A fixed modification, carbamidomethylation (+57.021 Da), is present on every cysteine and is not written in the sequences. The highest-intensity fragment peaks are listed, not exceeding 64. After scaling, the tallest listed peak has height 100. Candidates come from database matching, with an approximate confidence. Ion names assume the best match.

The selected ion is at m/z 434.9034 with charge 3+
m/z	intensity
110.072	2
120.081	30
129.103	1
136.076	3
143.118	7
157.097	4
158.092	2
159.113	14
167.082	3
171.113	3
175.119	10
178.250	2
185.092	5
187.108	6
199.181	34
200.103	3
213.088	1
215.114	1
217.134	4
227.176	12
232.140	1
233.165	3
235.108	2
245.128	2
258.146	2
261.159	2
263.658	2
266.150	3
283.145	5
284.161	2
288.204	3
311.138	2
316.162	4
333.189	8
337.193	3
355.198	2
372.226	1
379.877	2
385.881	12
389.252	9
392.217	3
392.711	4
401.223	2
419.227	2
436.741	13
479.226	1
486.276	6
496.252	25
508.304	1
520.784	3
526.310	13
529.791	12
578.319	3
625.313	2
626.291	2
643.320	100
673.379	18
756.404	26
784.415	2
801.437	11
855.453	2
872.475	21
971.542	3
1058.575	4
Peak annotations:
m/z 110.072: immonium H
m/z 120.081: immonium F
m/z 158.092: y1-17
m/z 175.119: y1
m/z 217.134: a2
m/z 245.128: b2
m/z 258.146: SVA internal
m/z 263.658: y4^2
m/z 266.150: PSV-18 internal
m/z 284.161: PSV internal
m/z 288.204: y2
m/z 337.193: y5^2
m/z 355.198: PSVA internal
m/z 372.226: y3-17
m/z 385.881: y10^3
m/z 389.252: y3
m/z 392.217: y6-18^2
m/z 392.711: y6-17^2
m/z 401.223: y6^2
m/z 436.741: y7^2
m/z 486.276: y8^2
m/z 508.304: y4-18
m/z 520.784: y9-18^2
m/z 526.310: y4
m/z 529.791: y9^2
m/z 578.319: y10^2
m/z 673.379: y5
m/z 784.415: y6-17
m/z 801.437: y6
m/z 855.453: y7-17
m/z 872.475: y7
m/z 971.542: y8
m/z 1058.575: y9
First choice: FPSVAQFHTLR
Confidence: very strong
Lower-ranked matches: none
Modified residues: none
Theoretical neutral mass: 1301.6881 Da
Explained intensity: 42%
Order not fixed by the main ion series: none
Likely co-fragmented peptide: ILFYTGR (2+), giving b2 227.176, y2 232.140, y3 333.189, y4 496.252, y5 643.320, y6 756.404

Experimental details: organism=Moorella thermoacetica ATCC 39073. Conditions of this sample: strain: ATCC 39073. The digesting enzyme was trypsin. The mass spectrometer used was Orbitrap Fusion Lumos, with HCD as the fragmentation method.